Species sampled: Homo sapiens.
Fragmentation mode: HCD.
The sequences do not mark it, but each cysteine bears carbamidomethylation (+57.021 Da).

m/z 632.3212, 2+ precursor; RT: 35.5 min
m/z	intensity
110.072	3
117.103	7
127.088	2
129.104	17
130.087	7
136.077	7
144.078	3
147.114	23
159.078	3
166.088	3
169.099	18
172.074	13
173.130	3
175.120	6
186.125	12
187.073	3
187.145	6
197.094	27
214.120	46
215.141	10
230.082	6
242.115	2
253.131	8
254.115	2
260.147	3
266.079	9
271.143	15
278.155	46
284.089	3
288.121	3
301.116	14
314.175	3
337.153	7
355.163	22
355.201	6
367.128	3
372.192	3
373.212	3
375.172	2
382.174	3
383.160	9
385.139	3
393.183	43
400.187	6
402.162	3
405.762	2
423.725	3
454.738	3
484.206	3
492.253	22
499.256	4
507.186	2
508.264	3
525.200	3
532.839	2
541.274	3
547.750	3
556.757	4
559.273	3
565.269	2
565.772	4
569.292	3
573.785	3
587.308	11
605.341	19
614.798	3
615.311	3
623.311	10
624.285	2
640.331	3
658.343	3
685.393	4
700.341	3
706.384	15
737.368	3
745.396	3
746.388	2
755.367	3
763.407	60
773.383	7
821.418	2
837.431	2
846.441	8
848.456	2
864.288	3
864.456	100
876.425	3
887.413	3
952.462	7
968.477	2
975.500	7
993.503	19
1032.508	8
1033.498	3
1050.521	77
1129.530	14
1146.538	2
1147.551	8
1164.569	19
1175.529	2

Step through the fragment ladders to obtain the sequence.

Neutral precursor mass: 1262.628 Da, from m/z 632.3212 at charge 2+.

y series, C-terminal residue first, counted from water plus a proton (19.018):
y1 147.114: +128.096 = K
y2 278.155: +131.041 = M
y3 393.183: +115.028 = D
y4 492.253: +99.070 = V
y5 605.341: +113.088 = L/I
y6 706.384: +101.043 = T
y7 763.407: +57.023 = G
y8 864.456: +101.049 = T
y9 993.503: +129.047 = E
y10 1050.521: +57.018 = G
y11 1164.569: +114.048 = N
From the last y ion to the intact peptide (MH+): 99.07 = V

b series | from N-terminus | start H+ (1.007):
b2 214.120: +213.113 = a gap that could be G + R, or N + V
b3 271.143: +57.023 = G
b4 400.187: +129.044 = E

matched_peptide = VNGETGTLVDMK; calculated_mass = 1262.618 Da. These steps cannot tell L from I.

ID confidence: almost certain, 99%
Marked peaks:
mz,ion
147.114,y1 +K
278.155,y2 +M
393.183,y3 +D
492.253,y4 +V
605.341,y5 +L
706.384,y6 +T
763.407,y7 +G
864.456,y8 +T
993.503,y9 +E
1050.521,y10 +G
1164.569,y11 +N
214.120,b2 +VN
271.143,b3 +G
400.187,b4 +E
129.104,y1-H2O
130.087,y1-NH3
260.147,y2-H2O
375.172,y3-H2O
745.396,y7-H2O
746.388,y7-NH3
846.441,y8-H2O
423.725,y8-H2O++
1032.508,y10-H2O
1033.498,y10-NH3
573.785,y11-H2O++
197.094,b2-NH3
253.131,b3-H2O
254.115,b3-NH3
382.174,b4-H2O
383.160,b4-NH3
484.206,b5-NH3
755.367,b8-NH3
968.477,b10-H2O
186.125,a2
372.192,a4
623.311,parent-H2O++
144.078,NG-CO internal
159.078,TG internal
172.074,NG internal
187.073,GE internal
187.145,TL-CO internal
215.141,TL internal
288.121,GET internal
301.116,NGE internal
373.212,TGTL internal
402.162,NGET internal